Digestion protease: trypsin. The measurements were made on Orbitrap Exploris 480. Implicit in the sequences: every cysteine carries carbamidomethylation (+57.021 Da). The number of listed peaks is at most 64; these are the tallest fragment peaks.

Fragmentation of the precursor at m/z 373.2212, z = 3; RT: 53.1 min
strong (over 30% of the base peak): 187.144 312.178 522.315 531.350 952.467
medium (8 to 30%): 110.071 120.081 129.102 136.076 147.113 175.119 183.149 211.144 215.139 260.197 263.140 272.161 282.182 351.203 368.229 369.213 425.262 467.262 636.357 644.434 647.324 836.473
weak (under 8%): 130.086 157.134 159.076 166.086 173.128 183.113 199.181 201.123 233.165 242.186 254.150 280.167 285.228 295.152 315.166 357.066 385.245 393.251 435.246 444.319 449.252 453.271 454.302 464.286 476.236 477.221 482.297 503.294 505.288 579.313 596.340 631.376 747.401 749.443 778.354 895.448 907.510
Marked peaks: 175.12 (y1+ +R); 312.18 (y2+ +H); 425.26 (y3+ +L); 522.32 (y4+ +P); 636.36 (y5+ +N); 749.44 (y6+ +L); 836.47 (y7+ +S); 907.51 (y8+ +A); 211.14 (b2+ +PL); 282.18 (b3+ +A); 369.21 (b4+ +S); 482.30 (b5+ +L); 596.34 (b6+ +N); 295.15 (y2-NH3+); 505.29 (y4-NH3+); 351.20 (b4-H2O+); 464.29 (b5-H2O+); 579.31 (b6-NH3+); 183.15 (a2+); 454.30 (a5+); 254.15 (internal-LAS-H2O); 272.16 (internal-LAS); 315.17 (internal-SLN); 385.25 (internal-LASL); 110.07 (H immonium)
Candidates, best first:
1) PLASLNPLHR, 99%
Precursor mass error: +1.2 ppm
Share of listed intensity explained: 45%
Bonds covered: 8 of 9
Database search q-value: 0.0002
Precursor neutral mass: 1116.642 Da
Termini: one end was not made by the enzyme